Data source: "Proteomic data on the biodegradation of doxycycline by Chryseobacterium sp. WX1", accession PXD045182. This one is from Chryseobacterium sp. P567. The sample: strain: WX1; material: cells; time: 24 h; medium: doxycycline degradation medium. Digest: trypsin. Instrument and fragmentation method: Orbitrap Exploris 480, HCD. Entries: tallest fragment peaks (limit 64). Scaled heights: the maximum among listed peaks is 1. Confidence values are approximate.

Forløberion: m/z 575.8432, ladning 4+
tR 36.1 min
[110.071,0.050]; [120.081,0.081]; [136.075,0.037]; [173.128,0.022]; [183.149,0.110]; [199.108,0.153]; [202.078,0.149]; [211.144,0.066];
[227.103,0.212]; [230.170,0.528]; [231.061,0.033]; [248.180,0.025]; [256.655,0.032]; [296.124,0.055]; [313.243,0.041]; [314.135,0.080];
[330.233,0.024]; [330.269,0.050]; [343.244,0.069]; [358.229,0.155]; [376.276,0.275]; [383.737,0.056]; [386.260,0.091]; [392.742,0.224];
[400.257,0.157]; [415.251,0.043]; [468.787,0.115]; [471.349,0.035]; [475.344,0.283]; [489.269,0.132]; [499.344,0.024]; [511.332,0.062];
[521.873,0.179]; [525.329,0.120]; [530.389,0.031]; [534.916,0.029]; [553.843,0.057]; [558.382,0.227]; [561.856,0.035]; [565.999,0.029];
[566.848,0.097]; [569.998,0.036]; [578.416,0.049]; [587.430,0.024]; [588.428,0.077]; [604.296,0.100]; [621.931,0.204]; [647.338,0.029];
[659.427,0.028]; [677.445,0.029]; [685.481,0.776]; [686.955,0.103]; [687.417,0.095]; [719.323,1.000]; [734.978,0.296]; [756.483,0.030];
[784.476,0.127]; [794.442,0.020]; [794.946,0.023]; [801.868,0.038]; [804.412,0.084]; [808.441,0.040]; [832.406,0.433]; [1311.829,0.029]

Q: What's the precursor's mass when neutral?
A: Take the m/z, subtract 1.00728, multiply what remains by 4, and you get 2299.344 Da.

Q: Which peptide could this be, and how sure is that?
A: [+229.1629]-QMN[+0.9840]DLPESLK[+229.1629]PIVK[+229.1629]
Match probability: 99%

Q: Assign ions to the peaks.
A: 376.276 -> y1 +K[+229.1629], 475.344 -> y2 +V, 588.428 -> y3 +I, 685.481 -> y4 +P, 343.244 -> y4++, 521.873 -> y5++ +K[+229.1629], 578.416 -> y6++ +L, 621.931 -> y7++ +S, 734.978 -> y9++ +PE, 358.229 -> b1 +[+229.1629]-Q, 489.269 -> b2 +M, 604.296 -> b3 +N[+0.9840], 719.323 -> b4 +D, 832.406 -> b5 +L, 808.441 -> b10++, 677.445 -> y8-H2O++, 330.233 -> a1, 804.412 -> a5, 183.149 -> internal LP-CO, 199.108 -> internal PE-CO, 211.144 -> internal LP, 227.103 -> internal PE, 231.061 -> internal N[+0.9840]D, 296.124 -> internal PES-H2O, 314.135 -> internal PES, 471.349 -> internal LK[+229.1629], 558.382 -> internal SLK[+229.1629], 784.476 -> internal PESLK[+229.1629], 230.170 -> tag ion

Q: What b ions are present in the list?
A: b1, b2, b3, b4, b5 and b10.

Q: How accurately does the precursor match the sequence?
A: The calculated value is m/z 575.8430, and the resulting error is +0.3 ppm.

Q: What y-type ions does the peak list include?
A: y1, y2, y3, y4, y5, y6, y7 and y9.